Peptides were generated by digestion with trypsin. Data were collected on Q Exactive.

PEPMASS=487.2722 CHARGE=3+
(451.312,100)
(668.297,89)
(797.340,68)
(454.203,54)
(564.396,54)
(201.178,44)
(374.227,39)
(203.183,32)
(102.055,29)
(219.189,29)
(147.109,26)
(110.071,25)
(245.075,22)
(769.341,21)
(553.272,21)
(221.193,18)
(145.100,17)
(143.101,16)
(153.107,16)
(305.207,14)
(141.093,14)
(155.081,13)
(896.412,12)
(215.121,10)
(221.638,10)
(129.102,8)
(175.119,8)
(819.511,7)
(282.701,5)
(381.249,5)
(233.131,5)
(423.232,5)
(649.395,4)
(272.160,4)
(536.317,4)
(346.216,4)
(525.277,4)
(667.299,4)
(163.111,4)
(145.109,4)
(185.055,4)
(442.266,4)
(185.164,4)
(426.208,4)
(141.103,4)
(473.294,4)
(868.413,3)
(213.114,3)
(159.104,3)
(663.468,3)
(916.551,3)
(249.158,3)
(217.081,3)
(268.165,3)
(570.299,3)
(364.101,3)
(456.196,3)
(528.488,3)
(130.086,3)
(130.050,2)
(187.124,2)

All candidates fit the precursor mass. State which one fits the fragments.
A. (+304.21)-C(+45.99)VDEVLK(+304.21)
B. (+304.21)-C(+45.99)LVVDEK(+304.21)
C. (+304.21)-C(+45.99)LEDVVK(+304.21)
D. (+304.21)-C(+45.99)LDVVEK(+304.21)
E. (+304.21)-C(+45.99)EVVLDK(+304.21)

A ((+304.21)-C(+45.99)VDEVLK(+304.21)).

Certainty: 99%
Identified fragments: 102.055 -> imm. E; 217.081 -> internal-DE-CO; 245.075 -> internal-DE; 282.701 -> y2^2; 305.207 -> cleaved tag; 426.208 -> a1; 451.312 -> y1; 454.203 -> b1; 525.277 -> a2; 553.272 -> b2; 564.396 -> y2; 663.468 -> y3; 668.297 -> b3; 769.341 -> a4; 797.340 -> b4; 868.413 -> a5; 896.412 -> b5